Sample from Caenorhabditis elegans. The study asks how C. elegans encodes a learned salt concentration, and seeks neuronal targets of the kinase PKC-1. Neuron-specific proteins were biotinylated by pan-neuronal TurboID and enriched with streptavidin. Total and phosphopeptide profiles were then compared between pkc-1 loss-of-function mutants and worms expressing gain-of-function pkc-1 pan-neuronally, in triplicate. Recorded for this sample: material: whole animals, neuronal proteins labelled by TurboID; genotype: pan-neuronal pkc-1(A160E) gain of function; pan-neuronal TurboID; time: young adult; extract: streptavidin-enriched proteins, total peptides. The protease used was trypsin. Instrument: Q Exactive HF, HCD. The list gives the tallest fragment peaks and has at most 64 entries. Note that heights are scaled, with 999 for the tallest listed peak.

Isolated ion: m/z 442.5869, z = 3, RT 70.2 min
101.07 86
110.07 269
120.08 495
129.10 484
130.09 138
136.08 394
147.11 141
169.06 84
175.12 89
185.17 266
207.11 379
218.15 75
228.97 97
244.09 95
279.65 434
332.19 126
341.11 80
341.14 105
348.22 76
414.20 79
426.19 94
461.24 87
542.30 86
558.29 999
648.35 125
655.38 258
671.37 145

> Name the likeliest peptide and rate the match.
LKNEGLIPENAK
Posterior probability: 0.99

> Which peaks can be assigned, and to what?
147.11 is y1 | 218.15 is y2 | 332.19 is y3 | 461.24 is y4 | 558.29 is y5 | 279.65 is y5(2+) | 671.37 is y6 | 542.30 is b5 | 655.38 is b6 | 129.10 is y1-H2O | 130.09 is y1-NH3 | 244.09 is internal NE | 341.14 is internal PEN | 414.20 is internal NEGL

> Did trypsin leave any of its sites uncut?
The count is 1, after K2.

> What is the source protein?
Eukaryotic translation initiation factor 4C (eif-1.a, Q9TXU7), residues 103 to 114.

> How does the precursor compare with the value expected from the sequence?
The error is +2.9 ppm, given a calculated m/z of 442.5856.

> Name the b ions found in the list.
b5 and b6.